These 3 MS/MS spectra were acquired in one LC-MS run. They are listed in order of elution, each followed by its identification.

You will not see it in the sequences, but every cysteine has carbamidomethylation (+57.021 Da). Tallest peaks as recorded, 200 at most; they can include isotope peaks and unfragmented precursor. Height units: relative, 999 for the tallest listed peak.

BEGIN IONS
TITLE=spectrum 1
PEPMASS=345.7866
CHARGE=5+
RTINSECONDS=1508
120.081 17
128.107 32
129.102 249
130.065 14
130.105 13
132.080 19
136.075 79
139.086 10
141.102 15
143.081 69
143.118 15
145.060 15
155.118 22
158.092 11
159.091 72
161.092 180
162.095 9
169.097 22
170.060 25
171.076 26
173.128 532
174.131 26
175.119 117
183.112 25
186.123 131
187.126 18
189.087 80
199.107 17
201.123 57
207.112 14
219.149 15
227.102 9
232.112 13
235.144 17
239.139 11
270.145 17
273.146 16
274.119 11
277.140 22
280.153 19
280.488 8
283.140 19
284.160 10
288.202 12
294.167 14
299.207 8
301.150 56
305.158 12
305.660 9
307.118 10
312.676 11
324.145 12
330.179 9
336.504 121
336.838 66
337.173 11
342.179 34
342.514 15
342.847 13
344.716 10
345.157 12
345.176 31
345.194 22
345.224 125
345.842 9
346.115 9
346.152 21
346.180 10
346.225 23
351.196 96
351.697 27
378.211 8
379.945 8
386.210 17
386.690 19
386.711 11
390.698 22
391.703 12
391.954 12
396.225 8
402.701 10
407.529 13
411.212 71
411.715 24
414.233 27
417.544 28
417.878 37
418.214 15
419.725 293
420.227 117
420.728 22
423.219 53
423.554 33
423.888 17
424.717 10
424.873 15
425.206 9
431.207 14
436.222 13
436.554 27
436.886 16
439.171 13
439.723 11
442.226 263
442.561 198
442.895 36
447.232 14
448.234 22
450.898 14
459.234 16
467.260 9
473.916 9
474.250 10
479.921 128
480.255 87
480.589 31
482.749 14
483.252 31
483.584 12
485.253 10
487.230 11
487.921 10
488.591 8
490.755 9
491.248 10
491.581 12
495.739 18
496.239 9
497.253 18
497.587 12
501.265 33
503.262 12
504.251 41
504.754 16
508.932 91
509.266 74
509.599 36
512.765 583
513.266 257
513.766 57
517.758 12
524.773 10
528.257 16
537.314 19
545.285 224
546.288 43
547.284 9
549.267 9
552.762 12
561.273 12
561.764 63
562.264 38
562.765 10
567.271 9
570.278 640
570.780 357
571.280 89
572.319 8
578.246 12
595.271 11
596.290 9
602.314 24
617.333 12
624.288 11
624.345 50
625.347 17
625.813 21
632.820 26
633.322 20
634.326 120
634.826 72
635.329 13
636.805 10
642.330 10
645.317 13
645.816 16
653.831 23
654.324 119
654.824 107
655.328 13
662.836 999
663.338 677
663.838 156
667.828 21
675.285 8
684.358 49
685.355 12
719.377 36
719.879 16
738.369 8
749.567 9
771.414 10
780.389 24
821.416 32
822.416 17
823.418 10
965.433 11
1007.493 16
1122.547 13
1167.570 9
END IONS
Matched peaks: 158.092 is y1-NH3, 159.091 is immonium W, 161.092 is int. TS-CO, 162.095 is int. TS-CO M+1, 171.076 is int. TS-H2O, 173.128 is a2, 174.131 is a2 M+1, 175.119 is y1, 183.112 is b2-H2O, 186.123 is int. GK, 187.126 is int. GK M+1, 189.087 is int. TS, 201.123 is b2, 270.145 is b3-H2O, 273.146 is y4++, 274.119 is int. CL, 280.153 is y6+++, 280.488 is y6+++ M+1, 288.202 is y2, 294.167 is int. HR, 299.207 is int. LGK, 301.150 is int. GKD, 324.145 is int. WH, 342.179 is b9+++, 342.514 is b9+++ M+1, 342.847 is b9+++ M+2, 351.196 is b7++, 351.697 is b7++ M+1, 411.212 is y6-NH3++, 411.715 is y6-NH3++ M+1, 414.233 is int. LGKD, 419.725 is y6++, 420.227 is y6++ M+1, 420.728 is y6++ M+2, 423.219 is y9+++, 423.554 is y9+++ M+1, 423.888 is y9+++ M+2, 431.207 is y3-NH3, 439.171 is int. DWH, 442.226 is y10+++, 442.561 is y10+++ M+1, 442.895 is y10+++ M+2, 448.234 is y3, 479.921 is y11+++, 480.255 is y11+++ M+1, 480.589 is y11+++ M+2, 487.230 is int. GKDW, 504.251 is b9-NH3++, 504.754 is b9-NH3++ M+1, 508.932 is y12+++, 509.266 is y12+++ M+1, 509.599 is y12+++ M+2, 512.765 is b9++, 513.266 is b9++ M+1, 513.766 is b9++ M+2, 528.257 is y4-NH3, 545.285 is y4, 546.288 is y4 M+1, 561.273 is y8-H2O++, 561.764 is y8-NH3++, 562.264 is y8-NH3++ M+1, 562.765 is y8-NH3++ M+2, 570.278 is y8++, 570.780 is y8++ M+1, 571.280 is y8++ M+2, 595.271 is int. DWHR, 625.813 is y9-NH3++, 634.326 is y9++, 634.826 is y9++ M+1, 635.329 is y9++ M+2, 653.831 is y10-H2O++, 654.324 is y10-NH3++, 654.824 is y10-NH3++ M+1, 655.328 is y10-NH3++ M+2, 662.836 is y10++, 663.338 is y10++ M+1, 663.838 is y10++ M+2, 684.358 is b7-NH3, 719.377 is y11++, 719.879 is y11++ M+1, 821.416 is y6-NH3, 822.416 is y6-NH3 M+1, 823.418 is y6-NH3 M+2, 1007.493 is b9-NH3
Best hit: VTSLGKDWHRPCLR (0.99)
Chemical formula: C75H121N25O20S | Monoisotopic mass: 1723.8940 Da | Bond coverage: 12 of 13 | Observed mass: 1723.897 Da

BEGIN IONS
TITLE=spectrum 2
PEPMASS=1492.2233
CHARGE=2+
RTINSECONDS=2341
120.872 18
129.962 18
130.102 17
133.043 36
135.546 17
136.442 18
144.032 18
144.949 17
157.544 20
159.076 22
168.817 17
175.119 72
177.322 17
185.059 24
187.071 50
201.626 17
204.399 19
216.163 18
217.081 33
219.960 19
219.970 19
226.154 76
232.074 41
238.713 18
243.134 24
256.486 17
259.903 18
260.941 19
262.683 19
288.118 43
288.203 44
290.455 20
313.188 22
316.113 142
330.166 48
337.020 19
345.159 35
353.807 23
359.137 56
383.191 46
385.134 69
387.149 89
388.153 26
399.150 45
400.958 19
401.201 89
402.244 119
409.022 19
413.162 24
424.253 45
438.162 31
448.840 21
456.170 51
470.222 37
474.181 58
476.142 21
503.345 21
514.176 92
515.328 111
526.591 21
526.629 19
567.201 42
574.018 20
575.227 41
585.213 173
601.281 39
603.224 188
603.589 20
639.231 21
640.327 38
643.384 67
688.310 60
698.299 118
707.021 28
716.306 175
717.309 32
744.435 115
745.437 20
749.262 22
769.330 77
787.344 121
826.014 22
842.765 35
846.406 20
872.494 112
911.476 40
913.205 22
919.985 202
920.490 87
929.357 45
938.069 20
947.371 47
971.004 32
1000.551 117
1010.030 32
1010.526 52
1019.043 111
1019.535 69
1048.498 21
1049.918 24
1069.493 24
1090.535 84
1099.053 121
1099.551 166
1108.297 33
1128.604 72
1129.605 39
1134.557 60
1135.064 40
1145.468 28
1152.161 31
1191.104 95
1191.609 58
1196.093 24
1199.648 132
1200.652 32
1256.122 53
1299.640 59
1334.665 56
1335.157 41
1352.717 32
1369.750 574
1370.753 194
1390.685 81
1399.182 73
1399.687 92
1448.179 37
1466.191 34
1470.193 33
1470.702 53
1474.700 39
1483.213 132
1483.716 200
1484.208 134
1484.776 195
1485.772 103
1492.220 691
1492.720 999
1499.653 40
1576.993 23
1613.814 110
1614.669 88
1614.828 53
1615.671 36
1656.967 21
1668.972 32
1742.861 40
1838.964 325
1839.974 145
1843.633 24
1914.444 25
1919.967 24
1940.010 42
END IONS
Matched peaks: 133.043 is immonium C(cam), 159.076 is a2, 175.119 is y1, 187.071 is b2, 217.081 is int. SE, 226.154 is int. PK, 232.074 is int. AC, 243.134 is int. EL, 288.118 is a3, 288.203 is y2, 313.188 is int. LAQ, 316.113 is b3, 330.166 is int. SEL, 345.159 is int. LAC, 359.137 is int. CPT, 387.149 is b4, 388.153 is b4 M+1, 401.201 is int. ASEL, 402.244 is y3, 424.253 is int. PTPK, 456.170 is b5-H2O, 470.222 is int. PKED, 474.181 is b5, 515.328 is y4, 575.227 is a6, 585.213 is b6-H2O, 603.224 is b6, 640.327 is int. PKEDGL, 643.384 is y5, 688.310 is a7, 698.299 is b7-H2O, 716.306 is b7, 717.309 is b7 M+1, 744.435 is y6, 745.437 is y6 M+1, 769.330 is b8-H2O, 787.344 is b8, 872.494 is y7, 911.476 is y16-NH3++, 919.985 is y16++, 920.490 is y16++ M+1, 929.357 is b9-H2O, 947.371 is b9, 1000.551 is y8, 1010.030 is y18-H2O++, 1010.526 is y18-NH3++, 1019.043 is y18++, 1090.535 is y19-NH3++, 1099.053 is y19++, 1099.551 is y19++ M+1, 1128.604 is y9, 1129.605 is y9 M+1, 1134.557 is y20++, 1135.064 is y20++ M+1, 1145.468 is b11, 1191.104 is y21++, 1191.609 is y21++ M+1, 1199.648 is y10, 1200.652 is y10 M+1, 1334.665 is y24++, 1335.157 is y24++ M+1, 1352.717 is y12-NH3, 1369.750 is y12, 1370.753 is y12 M+1, 1390.685 is y25-NH3++, 1399.182 is y25++, 1399.687 is y25++ M+1, 1448.179 is y26-NH3++, 1483.213 is precursor-H2O++, 1483.716 is precursor-H2O++ M+1, 1484.208 is precursor-H2O++ M+2, 1484.776 is y13, 1485.772 is y13 M+1, 1492.220 is precursor++, 1492.720 is precursor++ M+1, 1499.653 is b14, 1613.814 is y14, 1614.669 is b15, 1614.828 is y14 M+1, 1615.671 is b15 M+1, 1838.964 is y16, 1839.974 is y16 M+1, 1940.010 is y17
Best hit: ADEASELACPTPKEDGLAQQQTQLNLR (0.99)
Chemical formula: C123H203N37O47S | Monoisotopic mass: 2982.4353 Da | Bond coverage: 23 of 26 | Observed mass: 2982.432 Da

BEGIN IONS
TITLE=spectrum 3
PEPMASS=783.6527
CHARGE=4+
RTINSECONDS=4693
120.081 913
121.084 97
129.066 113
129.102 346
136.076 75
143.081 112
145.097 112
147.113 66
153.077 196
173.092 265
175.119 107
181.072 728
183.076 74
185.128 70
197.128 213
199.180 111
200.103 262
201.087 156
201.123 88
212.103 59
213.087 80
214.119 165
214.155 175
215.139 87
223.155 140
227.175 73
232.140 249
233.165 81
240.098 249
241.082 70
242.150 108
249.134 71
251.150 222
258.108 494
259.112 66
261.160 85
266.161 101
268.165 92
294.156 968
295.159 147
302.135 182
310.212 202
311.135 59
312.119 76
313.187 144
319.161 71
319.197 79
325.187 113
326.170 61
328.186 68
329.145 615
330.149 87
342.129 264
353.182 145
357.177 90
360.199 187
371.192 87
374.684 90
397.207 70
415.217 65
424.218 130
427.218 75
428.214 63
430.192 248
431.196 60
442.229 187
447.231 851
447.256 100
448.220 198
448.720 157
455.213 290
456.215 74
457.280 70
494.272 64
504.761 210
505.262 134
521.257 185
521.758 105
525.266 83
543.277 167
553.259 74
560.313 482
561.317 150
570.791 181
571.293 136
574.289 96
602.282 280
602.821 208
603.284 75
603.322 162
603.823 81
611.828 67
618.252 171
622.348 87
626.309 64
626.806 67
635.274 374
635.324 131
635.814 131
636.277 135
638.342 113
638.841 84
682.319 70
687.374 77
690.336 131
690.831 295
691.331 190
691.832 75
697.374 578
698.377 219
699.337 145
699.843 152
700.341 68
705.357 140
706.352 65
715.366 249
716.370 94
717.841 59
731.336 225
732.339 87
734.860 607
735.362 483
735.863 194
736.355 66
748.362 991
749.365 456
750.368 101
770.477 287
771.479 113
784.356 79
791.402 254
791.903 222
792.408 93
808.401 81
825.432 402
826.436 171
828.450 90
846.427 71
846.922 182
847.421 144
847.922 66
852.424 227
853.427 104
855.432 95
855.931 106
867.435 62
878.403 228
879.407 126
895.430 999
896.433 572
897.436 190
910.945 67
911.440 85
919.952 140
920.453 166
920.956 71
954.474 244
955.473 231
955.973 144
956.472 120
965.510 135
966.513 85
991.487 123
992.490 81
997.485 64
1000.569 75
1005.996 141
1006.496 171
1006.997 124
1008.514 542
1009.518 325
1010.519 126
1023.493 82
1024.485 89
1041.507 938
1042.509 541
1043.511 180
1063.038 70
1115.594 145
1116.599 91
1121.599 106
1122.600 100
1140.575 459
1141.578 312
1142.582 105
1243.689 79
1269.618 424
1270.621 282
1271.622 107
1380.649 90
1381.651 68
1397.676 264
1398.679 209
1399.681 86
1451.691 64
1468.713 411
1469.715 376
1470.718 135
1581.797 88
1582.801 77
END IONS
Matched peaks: 120.081 is immonium F, 121.084 is immonium F M+1, 145.097 is int. TA-CO, 153.077 is a1, 173.092 is int. TA, 175.119 is y1, 181.072 is b1, 183.076 is int. AE-H2O, 185.128 is int. IA, 197.128 is int. LT-H2O, 199.180 is int. LL-CO, 200.103 is int. AQ, 201.087 is int. AE, 201.123 is int. LS, 213.087 is int. PD, 214.155 is int. QI-CO, 215.139 is int. LT, 223.155 is int. HL-CO, 227.175 is int. LL, 232.140 is y2, 233.165 is int. IF-CO, 240.098 is int. EQ-H2O, 242.150 is int. QI, 251.150 is int. HL, 258.108 is int. EQ, 259.112 is int. EQ M+1, 261.160 is int. IF, 266.161 is a2, 294.156 is b2, 295.159 is b2 M+1, 302.135 is int. TAE, 311.135 is int. AEQ-H2O, 313.187 is int. QIA, 326.170 is int. IPD, 329.145 is int. AEQ, 330.149 is int. AEQ M+1, 342.129 is int. PDE, 353.182 is int. EQI-H2O, 357.177 is int. QEV, 360.199 is y3, 371.192 is int. EQI, 374.684 is b6++, 415.217 is int. LTAE, 428.214 is int. AQEV, 430.192 is int. TAEQ, 431.196 is int. TAEQ M+1, 442.229 is int. AEQI, 447.231 is y4, 448.220 is b7++, 448.720 is b7++ M+1, 455.213 is int. IPDE, 456.215 is int. IPDE M+1, 504.761 is b8++, 505.262 is b8++ M+1, 521.257 is y9++, 521.758 is y9++ M+1, 560.313 is y5, 561.317 is y5 M+1, 570.791 is y10++, 571.293 is y10++ M+1, 602.282 is int. PDEIF, 602.821 is b10-H2O++, 603.284 is int. PDEIF M+1, 603.322 is b10-H2O++ M+1, 603.823 is b10-H2O++ M+2, 611.828 is b10++, 626.309 is y11-H2O++, 626.806 is y11-H2O++ M+1, 635.274 is b5, 636.277 is b5 M+1, 638.342 is b11-H2O++, 638.841 is b11-H2O++ M+1, 690.336 is y12-H2O++, 690.831 is y12-NH3++, 691.331 is y12-NH3++ M+1, 691.832 is y12-NH3++ M+2, 697.374 is y6, 698.377 is y6 M+1, 699.337 is y12++, 699.843 is y12++ M+1, 700.341 is y12++ M+2, 715.366 is int. PDEIFL, 716.370 is int. PDEIFL M+1, 734.860 is y13++, 735.362 is y13++ M+1, 735.863 is y13++ M+2, 748.362 is b6, 749.365 is b6 M+1, 750.368 is b6 M+2, 791.402 is y14++, 791.903 is y14++ M+1, 792.408 is y14++ M+2, 808.401 is y7-NH3, 825.432 is y7, 826.436 is y7 M+1, 846.427 is y15-H2O++, 846.922 is y15-NH3++, 847.421 is y15-NH3++ M+1, 847.922 is y15-NH3++ M+2, 855.432 is y15++, 855.931 is y15++ M+1, 867.435 is a7, 895.430 is b7, 896.433 is b7 M+1, 897.436 is b7 M+2, 910.945 is y16-H2O++, 911.440 is y16-NH3++, 919.952 is y16++, 920.453 is y16++ M+1, 920.956 is y16++ M+2, 954.474 is y8, 955.473 is y8 M+1, 956.472 is y8 M+2, 997.485 is y18-NH3++, 1005.996 is y18++, 1006.496 is y18++ M+1, 1006.997 is y18++ M+2, 1008.514 is b8, 1009.518 is b8 M+1, 1010.519 is b8 M+2, 1023.493 is y9-H2O, 1024.485 is y9-NH3, 1041.507 is y9, 1042.509 is y9 M+1, 1043.511 is y9 M+2, 1121.599 is b9, 1122.600 is b9 M+1, 1140.575 is y10, 1141.578 is y10 M+1, 1142.582 is y10 M+2, 1269.618 is y11, 1270.621 is y11 M+1, 1271.622 is y11 M+2, 1380.649 is y12-NH3, 1381.651 is y12-NH3 M+1, 1397.676 is y12, 1398.679 is y12 M+1, 1399.681 is y12 M+2, 1451.691 is y13-NH3, 1468.713 is y13, 1469.715 is y13 M+1, 1470.718 is y13 M+2, 1581.797 is y14, 1582.801 is y14 M+1
Best hit: (carb)-HIPDEIFLLTAEQIAQEVSEQHLSQGR (0.99)
Chemical formula: C136H215N39O46 | Monoisotopic mass: 3130.5683 Da | Bond coverage: 24 of 26 | Observed mass: 3130.582 Da

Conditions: The sample is from Homo sapiens. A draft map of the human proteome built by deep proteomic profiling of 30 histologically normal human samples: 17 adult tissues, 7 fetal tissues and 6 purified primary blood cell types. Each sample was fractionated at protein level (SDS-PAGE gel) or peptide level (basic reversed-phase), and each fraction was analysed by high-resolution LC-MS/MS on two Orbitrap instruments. The sample: clinical group: histologically normal; time: fetal; material: testis; extract: basic reversed-phase peptide fractionation; method: basic reversed-phase fractionation, LTQ Orbitrap Elite; fraction: 27. Digest: trypsin. Fragmentation type: HCD.